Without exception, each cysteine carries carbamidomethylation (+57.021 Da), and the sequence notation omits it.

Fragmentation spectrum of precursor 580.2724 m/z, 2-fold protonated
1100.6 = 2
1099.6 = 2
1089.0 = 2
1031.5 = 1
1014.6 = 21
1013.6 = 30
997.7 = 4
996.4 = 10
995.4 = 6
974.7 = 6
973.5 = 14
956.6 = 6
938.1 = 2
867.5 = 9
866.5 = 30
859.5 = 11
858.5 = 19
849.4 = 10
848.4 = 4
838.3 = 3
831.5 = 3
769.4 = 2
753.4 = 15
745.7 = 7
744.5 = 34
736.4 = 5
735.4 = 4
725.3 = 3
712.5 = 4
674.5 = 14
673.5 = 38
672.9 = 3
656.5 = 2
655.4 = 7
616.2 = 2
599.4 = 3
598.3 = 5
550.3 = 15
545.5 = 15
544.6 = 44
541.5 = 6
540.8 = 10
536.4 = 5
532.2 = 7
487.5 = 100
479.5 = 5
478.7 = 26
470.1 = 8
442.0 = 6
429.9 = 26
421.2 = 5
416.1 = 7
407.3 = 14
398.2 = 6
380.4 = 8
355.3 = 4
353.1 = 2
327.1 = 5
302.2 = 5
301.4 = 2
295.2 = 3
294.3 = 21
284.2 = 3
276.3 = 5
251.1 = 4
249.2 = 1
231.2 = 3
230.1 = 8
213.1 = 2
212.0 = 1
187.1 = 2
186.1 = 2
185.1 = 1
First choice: ADDNAEHLFK
P(correct): 0.99
Precursor error: -0.3 ppm
Share of listed intensity explained: 76%
From protein: Minor teichoic acid biosynthesis protein GgaB (ggaB, P46918)
Residues: 547-556
Annotated peaks:
y8++	487.5
y4+	544.6
y5+	673.5
y6+	744.5
b8+	866.5
b9+	1013.6
y7++	429.9
y2+	294.3
b9+ iso1	1014.6
y7+	858.5
b7+	753.4
y4+ iso1	545.5
y8+	973.5
y3+	407.3
y5+ iso1	674.5
y7+ iso1	859.5
b8-NH3+	849.4
b9-NH3+	996.4
b8+ iso1	867.5
b4+	416.1
y5-H2O+	655.4
y6+ iso1	745.7
y8-NH3+	956.6
b9-H2O+	995.4
y8+ iso1	974.7
b4-H2O+	398.2
b7-NH3+	736.4
b6-H2O+	598.3
b3+	302.2
y2-H2O+	276.3
b8-H2O+	848.4
b7-H2O+	735.4
b3-H2O+	284.2
b6+	616.2
y5-H2O+ iso1	656.5

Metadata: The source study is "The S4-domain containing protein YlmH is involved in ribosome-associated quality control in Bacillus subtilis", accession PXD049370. Sample origin: Bacillus subtilis subsp. subtilis str. 168. Conditions of this sample: strain: 168; material: cells; medium: LB; extract: anti-FLAG affinity pull-down, in-gel tryptic digest. Proteolysis: trypsin. The measurements were made on Q Exactive Plus. Fragment masses are of low resolution, good to about 0.5 m/z.